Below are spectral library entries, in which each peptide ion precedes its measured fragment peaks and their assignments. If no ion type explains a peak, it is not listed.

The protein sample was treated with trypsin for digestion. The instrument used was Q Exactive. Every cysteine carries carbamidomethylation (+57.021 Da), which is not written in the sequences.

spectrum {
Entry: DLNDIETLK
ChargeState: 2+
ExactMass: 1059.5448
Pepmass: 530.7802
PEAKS
74.0600   27 <immonium T>
84.0812   14 <immonium K-NH3>
86.0972   100 <immonium L/I>
129.1023   21 <y1-H2O>
147.1128   26 <y1>
201.1237   92 <a2>
229.1183   15 <b2>
260.1971   21 <y2>
490.2859   12 <y4>
603.3711   13 <y5>
718.3981   15 <y6>
832.4432   29 <y7>
}
Certainty: confident, 99%

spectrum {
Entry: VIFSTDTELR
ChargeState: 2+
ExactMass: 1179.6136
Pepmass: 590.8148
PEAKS
86.0972   60 <immonium L/I>
120.0810   25 <immonium F>
175.1189   10 <y1>
185.1651   54 <a2>
207.1129   5 <FS-CO internal>
213.1598   17 <b2>
235.1074   3 <FS internal>
288.2029   12 <y2>
518.2936   23 <y4>
633.3203   8 <y5>
734.3673   21 <y6>
803.3887   3 <y7-H2O>
821.4010   42 <y7>
950.4579   11 <y8-H2O>
968.4686   100 <y8>
}
Certainty: confident, 99%

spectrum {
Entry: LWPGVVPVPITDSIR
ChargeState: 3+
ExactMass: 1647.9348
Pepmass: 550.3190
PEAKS
155.0816   18 <PG internal>
169.1336   5 <VP-CO internal>
175.1189   10 <y1>
183.1494   16 <PI-CO internal>
197.1288   5 <VP internal>
201.1237   2 <SI internal>
211.1444   6 <PI internal>
254.1501   37 <PGV internal>
272.1757   11 <a2>
300.1703   11 <b2>
353.2183   22 <PGVV internal>
375.2353   16 <y3>
450.2717   7 <PGVVP internal>
490.2624   3 <y4>
553.3120   6 <b5>
591.3103   42 <y5>
624.3849   3 <a6>
652.3820   12 <b6>
704.3931   17 <y6>
784.4265   2 <y7-NH3>
801.4466   100 <y7>
997.5679   64 <y9>
1096.6375   3 <y10>
}
Certainty: confident, 99%

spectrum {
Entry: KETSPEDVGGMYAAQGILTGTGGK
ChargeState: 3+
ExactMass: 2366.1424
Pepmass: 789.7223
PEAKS
261.1561   14 <y3>
342.1299   14 <PED internal>
362.2030   13 <y4>
401.2145   5 <y5-H2O>
419.2250   32 <y5>
441.1987   5 <PEDV internal>
446.2237   6 <b4>
502.2611   7 <y6-H2O>
520.2732   47 <y6>
615.3489   6 <y7-H2O>
633.3569   59 <y7>
746.4414   20 <y8>
785.4544   8 <y9-H2O>
787.3469   16 <b7>
803.4630   100 <y9>
886.4147   12 <b8>
913.5137   14 <y10-H2O>
914.4958   35 <y10-NH3>
931.5222   28 <y10>
943.4288   5 <b9>
982.4491   7 <b10-H2O>
1000.4578   47 <b10>
1002.5601   46 <y11>
1073.5955   30 <y12>
1113.4907   11 <b11-H2O>
1131.4995   93 <b11>
1236.6560   12 <y13>
1294.5618   14 <b12>
1347.5901   5 <b13-H2O>
1365.6016   16 <b13>
1436.6266   7 <b14>
1621.7229   11 <b16>
}
Certainty: confident, 99%